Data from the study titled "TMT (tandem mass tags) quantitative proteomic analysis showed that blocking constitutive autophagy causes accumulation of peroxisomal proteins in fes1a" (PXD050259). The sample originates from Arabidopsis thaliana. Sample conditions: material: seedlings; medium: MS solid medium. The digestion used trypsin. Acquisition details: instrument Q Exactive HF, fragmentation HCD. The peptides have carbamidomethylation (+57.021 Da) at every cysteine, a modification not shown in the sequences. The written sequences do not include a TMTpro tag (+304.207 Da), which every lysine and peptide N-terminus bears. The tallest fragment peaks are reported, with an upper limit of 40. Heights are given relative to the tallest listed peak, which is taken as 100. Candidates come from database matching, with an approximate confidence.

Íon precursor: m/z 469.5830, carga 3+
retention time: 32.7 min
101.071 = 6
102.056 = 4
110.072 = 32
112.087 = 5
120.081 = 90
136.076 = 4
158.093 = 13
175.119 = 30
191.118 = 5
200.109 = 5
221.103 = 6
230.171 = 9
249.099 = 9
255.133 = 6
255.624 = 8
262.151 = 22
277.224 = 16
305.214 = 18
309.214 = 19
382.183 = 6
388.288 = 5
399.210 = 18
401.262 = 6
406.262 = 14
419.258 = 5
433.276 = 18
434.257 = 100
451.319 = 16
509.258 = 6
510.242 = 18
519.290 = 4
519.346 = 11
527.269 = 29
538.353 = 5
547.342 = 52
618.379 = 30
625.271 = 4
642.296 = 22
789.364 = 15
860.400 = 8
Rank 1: EIAFDQHSR, 99%
Calculated monoisotopic mass: 1405.7275 Da | Intensity explained: 82% | Cleavages seen: 8 of 8 | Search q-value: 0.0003 | Neutral mass: 1405.727 Da
Fragment matches: 175.119 (y1) | 262.151 (y2) | 399.210 (y3) | 200.109 (y3 2+) | 527.269 (y4) | 642.296 (y5) | 789.364 (y6) | 860.400 (y7) | 434.257 (b1) | 547.342 (b2) | 618.379 (b3) | 158.093 (y1-NH3) | 382.183 (y3-NH3) | 509.258 (y4-H2O) | 510.242 (y4-NH3) | 255.133 (y4-H2O 2+) | 255.624 (y4-NH3 2+) | 625.271 (y5-NH3) | 406.262 (a1) | 519.346 (a2) | 101.071 (imm. Q) | 102.056 (imm. E) | 110.072 (imm. H) | 112.087 (imm. R-NH3) | 120.081 (imm. F) | 305.214 (intact tag)